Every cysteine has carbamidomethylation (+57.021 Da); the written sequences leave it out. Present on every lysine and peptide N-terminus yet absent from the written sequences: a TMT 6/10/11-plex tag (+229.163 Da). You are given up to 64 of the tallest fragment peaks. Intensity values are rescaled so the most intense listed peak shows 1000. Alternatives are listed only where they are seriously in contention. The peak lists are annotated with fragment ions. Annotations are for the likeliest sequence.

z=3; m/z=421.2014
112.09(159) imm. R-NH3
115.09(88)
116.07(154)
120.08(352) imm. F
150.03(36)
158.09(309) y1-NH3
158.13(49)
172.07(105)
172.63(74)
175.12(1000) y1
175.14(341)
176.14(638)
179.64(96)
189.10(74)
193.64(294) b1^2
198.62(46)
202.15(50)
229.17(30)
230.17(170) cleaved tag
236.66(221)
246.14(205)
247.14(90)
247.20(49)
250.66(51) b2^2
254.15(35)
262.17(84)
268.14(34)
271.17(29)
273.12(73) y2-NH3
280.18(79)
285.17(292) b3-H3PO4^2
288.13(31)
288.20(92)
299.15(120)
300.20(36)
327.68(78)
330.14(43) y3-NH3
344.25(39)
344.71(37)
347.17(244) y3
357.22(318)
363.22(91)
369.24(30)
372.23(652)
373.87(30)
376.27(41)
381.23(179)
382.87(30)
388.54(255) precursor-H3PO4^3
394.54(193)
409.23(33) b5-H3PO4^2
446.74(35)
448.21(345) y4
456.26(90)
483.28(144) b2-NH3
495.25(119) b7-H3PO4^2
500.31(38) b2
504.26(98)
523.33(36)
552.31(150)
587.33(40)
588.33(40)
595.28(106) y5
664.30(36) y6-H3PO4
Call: RNS[Phospho]FTGDR
Confidence in the match: 0.99
Alternatives: n/a
Modifications: phosphorylation on S3; Chemical formula: C46[13C]4H82N16[15N]O19P; Theoretical neutral mass: 1260.5815 Da; Precursor mass error: +0.7 ppm; Matched intensity: 44%; Protein: Uncharacterized protein (CHLRE_12g522200v5, A0A2K3D479); Location: 1070-1077; Taxon: Chlamydomonas reinhardtii

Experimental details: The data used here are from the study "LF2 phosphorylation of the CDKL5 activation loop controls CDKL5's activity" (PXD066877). The sample material stems from Chlamydomonas reinhardtii. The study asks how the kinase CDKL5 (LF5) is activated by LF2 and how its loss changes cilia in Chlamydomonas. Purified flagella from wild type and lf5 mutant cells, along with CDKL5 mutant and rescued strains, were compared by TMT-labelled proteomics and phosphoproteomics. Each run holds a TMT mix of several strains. Sample conditions: method: TMT 6-plex, Q Exactive Plus. Proteins were proteolysed with trypsin. Fragmentation | HCD.